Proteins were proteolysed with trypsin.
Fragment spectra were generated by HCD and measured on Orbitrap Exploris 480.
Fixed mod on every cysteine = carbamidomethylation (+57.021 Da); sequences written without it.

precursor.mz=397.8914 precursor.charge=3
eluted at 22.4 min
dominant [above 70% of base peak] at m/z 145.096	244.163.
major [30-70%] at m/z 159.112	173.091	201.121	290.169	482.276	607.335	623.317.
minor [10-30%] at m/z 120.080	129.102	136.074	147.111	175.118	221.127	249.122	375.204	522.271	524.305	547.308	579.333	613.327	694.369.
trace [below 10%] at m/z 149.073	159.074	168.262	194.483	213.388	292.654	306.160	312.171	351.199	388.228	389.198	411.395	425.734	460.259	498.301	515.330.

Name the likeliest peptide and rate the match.
DLLRDPGLHR
Assignment confidence: near certain

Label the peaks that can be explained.
175.118: y1
482.276: y4
579.333: y5
290.169: y5++
425.734: y7++
498.301: b4
613.327: b5
201.121: a2

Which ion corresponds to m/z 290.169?
Assignment for m/z 290.169: y5++, i.e. the last 5 residues (PGLHR), charge 2+.

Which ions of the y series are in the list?
y1, y4, y5 and y7.